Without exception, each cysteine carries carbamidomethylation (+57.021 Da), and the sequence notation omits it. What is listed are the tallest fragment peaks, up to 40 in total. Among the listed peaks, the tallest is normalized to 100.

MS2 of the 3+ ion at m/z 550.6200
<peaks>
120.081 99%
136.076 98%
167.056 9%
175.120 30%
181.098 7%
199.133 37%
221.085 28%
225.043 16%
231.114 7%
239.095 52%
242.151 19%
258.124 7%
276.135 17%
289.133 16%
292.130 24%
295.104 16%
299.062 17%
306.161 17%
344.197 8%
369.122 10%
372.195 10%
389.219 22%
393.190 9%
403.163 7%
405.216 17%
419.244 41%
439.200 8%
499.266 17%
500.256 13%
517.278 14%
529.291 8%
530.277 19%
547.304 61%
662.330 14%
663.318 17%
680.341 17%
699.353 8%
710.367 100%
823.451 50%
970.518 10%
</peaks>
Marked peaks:
- Imm-F, 120.081
- Imm-Y, 136.076
- y1, 175.120
- internal IQ, 242.151
- b2-H2O, 258.124
- b2, 276.135
- y2-NH3, 289.133
- internal QY, 292.130
- y2, 306.161
- b3-NH3, 372.195
- b3, 389.219
- internal IQY, 405.216
- y3, 419.244
- internal QYF, 439.200
- b4-H2O, 499.266
- b4-NH3, 500.256
- b4, 517.278
- y4-H2O, 529.291
- y4-NH3, 530.277
- y4, 547.304
- b5-H2O, 662.330
- b5-NH3, 663.318
- b5, 680.341
- y5, 710.367
- y6, 823.451
- y7, 970.518
Rank 1: QFIQYFLYQIMR (confidence 99%)
Mods: none
Calculated mass: 1648.8436 Da
Intensity explained: 77%
Source protein: Mitogen-activated protein kinase HOG1 (HOG1, P0C431)
Protein's organism: Gibberella zeae
Precursor neutral mass: 1648.838 Da
Residues whose order the peaks leave open: Q1-F2

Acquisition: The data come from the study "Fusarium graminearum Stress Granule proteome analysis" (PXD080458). The material is from Fusarium graminearum. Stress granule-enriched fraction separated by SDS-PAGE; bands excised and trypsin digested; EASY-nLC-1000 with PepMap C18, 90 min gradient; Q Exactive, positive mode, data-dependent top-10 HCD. The sample: extract: stress granule-enriched fraction. Digestion was done with trypsin. The mass spectrometer used for acquisition was Q Exactive.